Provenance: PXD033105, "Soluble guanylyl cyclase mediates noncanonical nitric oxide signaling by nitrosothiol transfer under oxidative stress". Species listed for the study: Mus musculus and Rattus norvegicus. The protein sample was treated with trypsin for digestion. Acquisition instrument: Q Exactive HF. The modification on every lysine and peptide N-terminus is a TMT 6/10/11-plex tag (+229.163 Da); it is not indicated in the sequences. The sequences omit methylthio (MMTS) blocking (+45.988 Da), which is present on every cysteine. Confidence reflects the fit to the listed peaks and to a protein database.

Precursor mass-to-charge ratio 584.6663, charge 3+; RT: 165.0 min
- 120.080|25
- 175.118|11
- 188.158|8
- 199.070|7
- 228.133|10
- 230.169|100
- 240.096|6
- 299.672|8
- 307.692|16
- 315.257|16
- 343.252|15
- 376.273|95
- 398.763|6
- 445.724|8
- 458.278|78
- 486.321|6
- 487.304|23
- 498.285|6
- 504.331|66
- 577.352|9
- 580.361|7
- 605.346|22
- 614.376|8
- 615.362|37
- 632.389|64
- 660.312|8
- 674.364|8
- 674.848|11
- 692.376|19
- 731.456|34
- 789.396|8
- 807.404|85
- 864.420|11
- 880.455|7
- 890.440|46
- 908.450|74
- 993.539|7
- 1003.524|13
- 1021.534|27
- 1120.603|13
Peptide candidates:
#1 LDFSDTIVQQK: 99%
Molecular formula: C73[13C]8H132N16[15N]2O24
Theoretical neutral mass: 1750.9871 Da
Mass error: -5.7 ppm
Matched intensity: 89%
Backbone bonds with an ion: 10 of 10
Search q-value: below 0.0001
Species: Rattus norvegicus
Neutral mass: 1750.977 Da
Order not fixed by the main ion series: none
Interpreted peaks:
376.273: y1
504.331: y2
632.389: y3
731.456: y4
343.252: b1
458.278: b2
605.346: b3
692.376: b4
807.404: b5
908.450: b6
1021.534: b7
1120.603: b8
486.321: y2-H2O
487.304: y2-NH3
614.376: y3-H2O
615.362: y3-NH3
674.364: b4-H2O
789.396: b5-H2O
890.440: b6-H2O
1003.524: b7-H2O
315.257: a1
577.352: a3
880.455: a6
993.539: a7
228.133: VQ internal
120.080: imm. F
230.169: intact tag